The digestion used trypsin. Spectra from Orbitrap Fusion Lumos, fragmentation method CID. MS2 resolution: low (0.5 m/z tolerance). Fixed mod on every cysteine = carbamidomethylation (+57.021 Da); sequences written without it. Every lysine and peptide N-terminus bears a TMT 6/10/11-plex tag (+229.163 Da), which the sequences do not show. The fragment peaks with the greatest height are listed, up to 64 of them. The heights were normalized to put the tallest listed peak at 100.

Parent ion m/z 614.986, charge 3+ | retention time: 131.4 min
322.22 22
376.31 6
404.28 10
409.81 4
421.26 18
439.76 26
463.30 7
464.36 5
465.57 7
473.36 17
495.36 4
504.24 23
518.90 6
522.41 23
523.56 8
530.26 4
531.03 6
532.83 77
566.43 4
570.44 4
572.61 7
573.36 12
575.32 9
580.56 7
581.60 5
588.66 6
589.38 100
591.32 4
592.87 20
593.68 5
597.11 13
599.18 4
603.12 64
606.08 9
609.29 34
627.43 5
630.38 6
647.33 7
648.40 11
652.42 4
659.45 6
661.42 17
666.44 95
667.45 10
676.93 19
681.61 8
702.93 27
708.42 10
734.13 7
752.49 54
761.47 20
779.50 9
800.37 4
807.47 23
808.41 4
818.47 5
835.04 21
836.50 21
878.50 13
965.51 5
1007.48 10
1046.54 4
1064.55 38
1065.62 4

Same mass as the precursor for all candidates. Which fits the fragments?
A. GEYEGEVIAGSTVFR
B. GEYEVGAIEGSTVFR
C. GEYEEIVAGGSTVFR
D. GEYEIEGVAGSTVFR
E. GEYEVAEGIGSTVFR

(E)

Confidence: 99%
Explained peaks:
m/z 322.22: y2
m/z 421.26: y3
m/z 522.41: y4
m/z 666.44: y6
m/z 779.50: y7
m/z 836.50: y8
m/z 965.51: y9
m/z 518.90: y10 2+
m/z 708.42: b4
m/z 807.47: b5
m/z 878.50: b6
m/z 439.76: b6 2+
m/z 1007.48: b7
m/z 1064.55: b8
m/z 532.83: b8 2+
m/z 589.38: b9 2+
m/z 661.42: b11 2+
m/z 835.04: b14 2+
m/z 591.32: y5-H2O
m/z 648.40: y6-H2O
m/z 818.47: y8-H2O
m/z 409.81: y8-H2O 2+
m/z 495.36: b7-H2O 2+
m/z 1046.54: b8-H2O
m/z 652.42: b11-H2O 2+
m/z 702.93: b12-H2O 2+
m/z 752.49: b13-H2O 2+
m/z 404.28: y3-NH3 or b5 2+
m/z 504.24: b7 2+ or y4-H2O
m/z 761.47: b13 2+ or y7-H2O
m/z 523.56: y4 isotope
m/z 667.45: y6 isotope
m/z 808.41: b5 isotope
m/z 1065.62: b8 isotope